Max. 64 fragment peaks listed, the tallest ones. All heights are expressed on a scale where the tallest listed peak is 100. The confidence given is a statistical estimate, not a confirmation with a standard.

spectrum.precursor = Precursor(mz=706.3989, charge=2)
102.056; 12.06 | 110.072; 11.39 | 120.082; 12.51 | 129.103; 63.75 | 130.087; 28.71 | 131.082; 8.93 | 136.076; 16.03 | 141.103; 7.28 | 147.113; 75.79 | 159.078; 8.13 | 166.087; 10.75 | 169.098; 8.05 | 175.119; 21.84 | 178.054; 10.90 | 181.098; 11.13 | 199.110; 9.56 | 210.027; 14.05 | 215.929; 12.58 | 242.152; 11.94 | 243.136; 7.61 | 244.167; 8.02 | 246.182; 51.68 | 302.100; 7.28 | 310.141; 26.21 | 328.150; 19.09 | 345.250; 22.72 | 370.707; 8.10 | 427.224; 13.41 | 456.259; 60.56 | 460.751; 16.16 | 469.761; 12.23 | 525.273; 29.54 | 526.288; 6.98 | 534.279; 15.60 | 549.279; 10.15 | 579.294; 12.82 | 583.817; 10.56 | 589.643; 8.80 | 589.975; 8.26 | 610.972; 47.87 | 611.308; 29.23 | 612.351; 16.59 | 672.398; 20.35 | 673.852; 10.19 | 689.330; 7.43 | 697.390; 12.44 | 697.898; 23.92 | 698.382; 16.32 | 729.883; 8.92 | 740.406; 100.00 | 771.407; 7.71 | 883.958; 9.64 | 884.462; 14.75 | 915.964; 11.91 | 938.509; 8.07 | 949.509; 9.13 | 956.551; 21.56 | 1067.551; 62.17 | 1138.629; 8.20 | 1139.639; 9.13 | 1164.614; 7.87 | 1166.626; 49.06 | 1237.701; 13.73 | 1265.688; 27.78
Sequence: RLAN(deam)GVQPTEVVK
How sure: confident, 98%
PTMs: deamidation on N4; Formula: C61H106N18O20; Precursor mass error: +0.1 ppm; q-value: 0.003; Precursor neutral mass: 1410.783 Da
Fragment annotation: 147.113 (y(1)) | 246.182 (y(2)) | 345.250 (y(3)) | 672.398 (y(6)) | 956.551 (y(9)) | 456.259 (b(4)) | 612.351 (b(6)) | 740.406 (b(7)) | 370.707 (b(7)^2) | 938.509 (b(9)) | 469.761 (b(9)^2) | 1067.551 (b(10)) | 534.279 (b(10)^2) | 1166.626 (b(11)) | 583.817 (b(11)^2) | 1265.688 (b(12)) | 129.103 (y(1)-H2O) | 130.087 (y(1)-NH3) | 460.751 (b(9)-H2O^2) | 525.273 (b(10)-H2O^2) | 1138.629 (a(11)) | 1237.701 (a(12)) | 697.390 (p-H2O^2) | 181.098 (int. PT-H2O) | 199.110 (int. PT) | 310.141 (int. PTE-H2O) | 328.150 (int. PTE) | 526.288 (int. PTEVV) | 102.056 (imm(E)) | 1139.639 (a(11) iso1)

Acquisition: Derived from Ectocarpus siliculosus. Recorded for this sample: strain: Ec32; material: histones from isolated nuclei; extract: acid-extracted histones, SDS-PAGE gel band, protease digest. Cleavage enzyme: trypsin. MS/MS on Q Exactive HF-X, fragmentation by HCD.